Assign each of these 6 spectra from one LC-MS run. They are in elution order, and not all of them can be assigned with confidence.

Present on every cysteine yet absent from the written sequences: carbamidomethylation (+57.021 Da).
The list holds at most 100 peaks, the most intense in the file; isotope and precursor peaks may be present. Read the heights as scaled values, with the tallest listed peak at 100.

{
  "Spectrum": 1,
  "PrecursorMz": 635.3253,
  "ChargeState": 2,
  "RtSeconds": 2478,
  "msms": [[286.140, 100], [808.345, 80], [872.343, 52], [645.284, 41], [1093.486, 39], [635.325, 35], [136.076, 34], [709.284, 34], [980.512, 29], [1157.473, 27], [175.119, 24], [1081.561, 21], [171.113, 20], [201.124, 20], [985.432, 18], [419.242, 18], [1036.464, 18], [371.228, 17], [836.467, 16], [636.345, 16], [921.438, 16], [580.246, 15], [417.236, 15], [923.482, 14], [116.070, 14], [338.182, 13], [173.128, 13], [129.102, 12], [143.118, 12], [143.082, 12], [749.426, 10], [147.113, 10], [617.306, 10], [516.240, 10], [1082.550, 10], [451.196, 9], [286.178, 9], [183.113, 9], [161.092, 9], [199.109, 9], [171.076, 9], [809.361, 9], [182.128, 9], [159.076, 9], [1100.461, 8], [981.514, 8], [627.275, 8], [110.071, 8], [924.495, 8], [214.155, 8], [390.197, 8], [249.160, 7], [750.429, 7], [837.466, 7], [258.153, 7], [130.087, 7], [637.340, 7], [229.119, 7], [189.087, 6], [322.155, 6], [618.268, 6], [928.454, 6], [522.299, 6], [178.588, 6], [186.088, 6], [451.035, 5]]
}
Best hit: STTGSSLNAIYR, 0.99
Interpreted peaks: 175.119: y1; 338.182: y2; 522.299: y4; 749.426: y6; 836.467: y7; 923.482: y8; 980.512: y9; 1081.561: y10; 189.087: b2; 171.076: b2-H2O; 161.092: a2; 635.325: precursor^2; 136.076: immonium Y; 750.429: y6 iso1; 837.466: y7 iso1; 981.514: y9 iso1

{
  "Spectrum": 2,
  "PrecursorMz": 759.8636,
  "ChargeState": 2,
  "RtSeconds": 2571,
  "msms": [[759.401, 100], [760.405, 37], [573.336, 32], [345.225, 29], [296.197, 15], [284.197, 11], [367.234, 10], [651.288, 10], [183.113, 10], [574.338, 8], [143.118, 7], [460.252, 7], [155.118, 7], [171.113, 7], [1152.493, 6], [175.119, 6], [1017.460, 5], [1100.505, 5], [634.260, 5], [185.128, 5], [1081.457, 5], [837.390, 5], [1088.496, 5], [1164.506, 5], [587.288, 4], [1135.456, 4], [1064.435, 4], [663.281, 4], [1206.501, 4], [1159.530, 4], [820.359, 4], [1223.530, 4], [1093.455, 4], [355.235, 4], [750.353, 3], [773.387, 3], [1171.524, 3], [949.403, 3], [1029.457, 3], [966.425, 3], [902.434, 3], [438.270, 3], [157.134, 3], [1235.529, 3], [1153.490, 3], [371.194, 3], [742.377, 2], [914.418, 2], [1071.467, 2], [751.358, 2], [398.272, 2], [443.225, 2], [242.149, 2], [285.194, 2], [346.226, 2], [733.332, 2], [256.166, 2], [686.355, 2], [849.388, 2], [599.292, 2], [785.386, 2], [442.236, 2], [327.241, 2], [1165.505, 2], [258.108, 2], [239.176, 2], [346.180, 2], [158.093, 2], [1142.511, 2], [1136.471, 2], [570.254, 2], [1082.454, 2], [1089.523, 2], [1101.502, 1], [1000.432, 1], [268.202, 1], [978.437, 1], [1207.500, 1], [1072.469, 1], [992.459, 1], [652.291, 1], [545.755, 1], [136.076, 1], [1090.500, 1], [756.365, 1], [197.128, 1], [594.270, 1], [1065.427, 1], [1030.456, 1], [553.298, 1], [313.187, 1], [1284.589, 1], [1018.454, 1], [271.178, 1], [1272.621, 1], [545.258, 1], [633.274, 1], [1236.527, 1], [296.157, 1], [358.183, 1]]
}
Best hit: GILAADESVGT(+27.99)MGNR, 0.85
Interpreted peaks: 175.119: y1; 346.180: y3; 663.281: y6; 849.388: y8; 978.437: y9; 1093.455: y10; 1164.506: y11; 1235.529: y12; 171.113: b2; 284.197: b3; 355.235: b4; 158.093: y1-NH3; 143.118: a2; 327.241: a4; 1165.505: y11 iso1; 1236.527: y12 iso1

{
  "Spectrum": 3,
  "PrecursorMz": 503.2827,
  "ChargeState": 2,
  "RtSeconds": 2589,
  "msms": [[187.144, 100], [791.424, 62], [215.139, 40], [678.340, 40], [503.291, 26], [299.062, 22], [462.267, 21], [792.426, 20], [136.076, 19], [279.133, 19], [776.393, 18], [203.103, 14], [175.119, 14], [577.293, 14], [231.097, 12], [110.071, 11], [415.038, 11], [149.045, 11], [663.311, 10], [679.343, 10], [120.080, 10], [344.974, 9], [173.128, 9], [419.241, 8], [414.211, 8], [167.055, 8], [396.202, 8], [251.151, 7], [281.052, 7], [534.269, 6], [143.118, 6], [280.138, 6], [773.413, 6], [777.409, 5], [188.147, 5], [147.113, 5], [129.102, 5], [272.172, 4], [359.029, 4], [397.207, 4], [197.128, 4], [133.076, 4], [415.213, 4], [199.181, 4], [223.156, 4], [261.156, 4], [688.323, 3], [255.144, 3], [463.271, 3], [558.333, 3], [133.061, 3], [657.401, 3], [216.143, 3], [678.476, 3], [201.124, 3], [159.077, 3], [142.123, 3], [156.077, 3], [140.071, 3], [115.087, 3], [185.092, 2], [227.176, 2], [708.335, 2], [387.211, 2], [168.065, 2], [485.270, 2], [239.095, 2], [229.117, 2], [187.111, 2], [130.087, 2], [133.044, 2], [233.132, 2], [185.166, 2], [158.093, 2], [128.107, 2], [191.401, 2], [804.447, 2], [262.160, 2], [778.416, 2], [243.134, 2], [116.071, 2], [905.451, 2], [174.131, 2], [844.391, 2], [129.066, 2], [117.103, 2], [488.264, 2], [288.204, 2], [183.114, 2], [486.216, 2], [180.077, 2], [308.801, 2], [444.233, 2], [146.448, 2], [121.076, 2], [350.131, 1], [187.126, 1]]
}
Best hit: TLLTDSSIR, 0.99
Interpreted peaks: 175.119: y1; 288.204: y2; 462.267: y4; 577.293: y5; 678.340: y6; 791.424: y7; 215.139: b2; 158.093: y1-NH3; 773.413: y7-H2O; 387.211: y7-H2O^2; 197.128: b2-H2O; 187.144: a2; 173.128: SI-CO internal; 183.114: SI-H2O internal; 199.181: LL-CO internal; 201.124: SI internal; 227.176: LL internal; 174.131: SI-CO internal iso1; 188.147: a2 iso1; 216.143: b2 iso1; 463.271: y4 iso1; 679.343: y6 iso1; 792.426: y7 iso1

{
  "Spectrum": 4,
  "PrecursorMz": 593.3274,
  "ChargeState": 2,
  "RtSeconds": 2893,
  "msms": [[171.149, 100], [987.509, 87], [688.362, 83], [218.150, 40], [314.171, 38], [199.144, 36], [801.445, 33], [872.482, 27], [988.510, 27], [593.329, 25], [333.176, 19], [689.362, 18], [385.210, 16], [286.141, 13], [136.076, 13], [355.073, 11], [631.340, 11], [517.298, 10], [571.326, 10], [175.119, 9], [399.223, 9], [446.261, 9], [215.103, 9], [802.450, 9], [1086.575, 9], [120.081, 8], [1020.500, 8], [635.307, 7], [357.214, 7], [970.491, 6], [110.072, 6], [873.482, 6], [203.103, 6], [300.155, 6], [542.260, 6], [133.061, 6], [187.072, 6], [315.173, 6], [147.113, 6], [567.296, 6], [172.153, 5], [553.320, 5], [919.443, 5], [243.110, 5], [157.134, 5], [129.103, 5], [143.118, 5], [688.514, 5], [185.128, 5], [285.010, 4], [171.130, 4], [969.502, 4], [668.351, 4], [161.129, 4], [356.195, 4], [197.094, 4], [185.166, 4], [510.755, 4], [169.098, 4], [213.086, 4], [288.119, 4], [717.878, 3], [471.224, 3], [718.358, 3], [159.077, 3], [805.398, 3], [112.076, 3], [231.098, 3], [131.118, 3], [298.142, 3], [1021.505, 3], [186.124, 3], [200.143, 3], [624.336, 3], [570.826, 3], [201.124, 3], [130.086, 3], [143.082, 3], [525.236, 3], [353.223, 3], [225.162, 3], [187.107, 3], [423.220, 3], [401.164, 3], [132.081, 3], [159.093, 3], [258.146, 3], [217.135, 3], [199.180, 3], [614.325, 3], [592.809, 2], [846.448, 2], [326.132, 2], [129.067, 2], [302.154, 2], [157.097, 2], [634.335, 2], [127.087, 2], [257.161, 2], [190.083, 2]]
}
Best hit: unidentified

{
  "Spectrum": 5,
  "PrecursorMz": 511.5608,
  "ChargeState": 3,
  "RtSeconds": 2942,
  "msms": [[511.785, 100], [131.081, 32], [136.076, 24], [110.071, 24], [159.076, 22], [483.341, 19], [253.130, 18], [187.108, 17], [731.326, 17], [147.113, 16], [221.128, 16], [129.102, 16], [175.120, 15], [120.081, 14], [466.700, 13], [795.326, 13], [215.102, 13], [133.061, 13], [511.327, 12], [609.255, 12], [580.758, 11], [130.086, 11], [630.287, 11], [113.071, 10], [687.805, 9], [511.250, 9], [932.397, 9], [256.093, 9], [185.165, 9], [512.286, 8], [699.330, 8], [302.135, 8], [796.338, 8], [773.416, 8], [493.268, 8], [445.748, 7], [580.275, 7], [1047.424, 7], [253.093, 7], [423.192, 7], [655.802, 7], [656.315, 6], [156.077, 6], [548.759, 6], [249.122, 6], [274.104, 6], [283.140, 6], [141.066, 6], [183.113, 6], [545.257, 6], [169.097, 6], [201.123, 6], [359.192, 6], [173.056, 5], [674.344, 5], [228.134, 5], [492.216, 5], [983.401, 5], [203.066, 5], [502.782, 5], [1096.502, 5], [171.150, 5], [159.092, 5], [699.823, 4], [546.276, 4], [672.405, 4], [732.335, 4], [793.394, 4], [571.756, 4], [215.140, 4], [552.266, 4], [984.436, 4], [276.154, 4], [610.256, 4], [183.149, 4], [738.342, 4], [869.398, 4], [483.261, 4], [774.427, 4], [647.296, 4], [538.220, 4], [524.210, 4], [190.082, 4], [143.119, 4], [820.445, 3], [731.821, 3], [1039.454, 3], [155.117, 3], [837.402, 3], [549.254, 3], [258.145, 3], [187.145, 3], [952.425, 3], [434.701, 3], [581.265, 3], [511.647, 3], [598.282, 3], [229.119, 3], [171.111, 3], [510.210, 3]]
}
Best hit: ASDVLDHWADM(+15.99)EK, 0.99
Interpreted peaks: 147.113: y1; 276.154: y2; 423.192: y3; 538.220: y4; 609.255: y5; 795.326: y6; 932.397: y7; 466.700: y7^2; 1047.424: y8; 524.210: y8^2; 580.758: y9^2; 630.287: y10^2; 687.805: y11^2; 731.326: y12^2; 159.076: b2; 274.104: b3; 738.342: b7; 129.102: y1-H2O; 130.086: y1-NH3; 258.145: y2-H2O; 359.192: y3-CH4SO; 545.257: y5-CH4SO; 434.701: y7-CH4SO^2; 492.216: y8-CH4SO^2; 1096.502: y9-CH4SO; 548.759: y9-CH4SO^2; 571.756: y9-H2O^2; 655.802: y11-CH4SO^2; 141.066: b2-H2O; 256.093: b3-H2O; 131.081: a2; 302.135: SDV internal; 510.210: DHWA internal; 110.071: immonium H; 159.092: immonium W; 581.265: y9^2 iso1; 610.256: y5 iso1

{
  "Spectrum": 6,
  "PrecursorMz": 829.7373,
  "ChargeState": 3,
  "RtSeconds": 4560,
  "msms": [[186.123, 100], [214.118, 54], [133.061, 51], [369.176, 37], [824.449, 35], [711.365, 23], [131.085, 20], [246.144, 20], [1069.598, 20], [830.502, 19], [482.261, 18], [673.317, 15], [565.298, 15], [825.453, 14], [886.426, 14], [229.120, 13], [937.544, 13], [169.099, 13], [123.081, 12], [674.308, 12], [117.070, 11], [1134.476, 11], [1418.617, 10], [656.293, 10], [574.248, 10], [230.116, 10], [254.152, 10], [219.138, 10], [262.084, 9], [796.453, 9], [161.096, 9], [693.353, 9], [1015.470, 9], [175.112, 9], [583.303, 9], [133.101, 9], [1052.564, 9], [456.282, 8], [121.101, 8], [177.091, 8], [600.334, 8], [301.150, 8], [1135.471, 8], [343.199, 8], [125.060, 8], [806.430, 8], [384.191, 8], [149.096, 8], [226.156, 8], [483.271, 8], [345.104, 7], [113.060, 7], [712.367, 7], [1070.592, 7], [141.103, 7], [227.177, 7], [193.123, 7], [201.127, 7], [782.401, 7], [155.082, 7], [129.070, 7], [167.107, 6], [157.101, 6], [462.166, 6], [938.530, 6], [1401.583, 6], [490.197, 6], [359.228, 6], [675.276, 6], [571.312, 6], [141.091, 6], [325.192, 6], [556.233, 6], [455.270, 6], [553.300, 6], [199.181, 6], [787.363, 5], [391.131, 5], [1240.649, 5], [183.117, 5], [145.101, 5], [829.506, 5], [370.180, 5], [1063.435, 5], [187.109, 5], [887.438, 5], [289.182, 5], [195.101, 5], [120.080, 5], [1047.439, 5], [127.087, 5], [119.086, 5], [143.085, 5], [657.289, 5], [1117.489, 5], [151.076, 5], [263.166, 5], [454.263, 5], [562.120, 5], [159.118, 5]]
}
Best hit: NVSTGDVNVEM(+15.99)NAAPGVDLTQLLN, 0.90
Interpreted peaks: 133.061: y1; 246.144: y2; 359.228: y3; 1069.598: y10; 214.118: b2; 301.150: b3; 574.248: b6; 673.317: b7; 787.363: b8; 886.426: b9; 1015.470: b10; 1418.617: b14; 229.120: y2-NH3; 571.312: y5-NH3; 1052.564: y10-NH3; 384.191: b4-H2O; 556.233: b6-H2O; 656.293: b7-NH3; 1401.583: b14-NH3; 186.123: a2; 254.152: PGV internal; 343.199: LTQ internal; 369.176: PGVD internal; 456.282: LTQL internal; 462.166: EM(+15.99)NA internal; 482.261: PGVDL internal; 490.197: NVEM(+15.99) internal; 370.180: PGVD internal iso1

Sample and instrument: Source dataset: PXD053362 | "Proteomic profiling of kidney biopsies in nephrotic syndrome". Species sampled: Homo sapiens. Kidney biopsies from children and adults with idiopathic nephrotic syndrome, classified as minimal change disease or focal segmental glomerulosclerosis across three age groups, were laser-microdissected into glomeruli and tubulointerstitium and analysed by label-free proteomics. The aim was to find proteomic patterns related to histological pattern and age. Conditions of this sample: material: laser-microdissected kidney biopsy tissue (FFPE); clinical group: idiopathic nephrotic syndrome. Proteolytic enzyme: trypsin. The peptide ions were fragmented by HCD; the mass spectrometer was Orbitrap Exploris 480.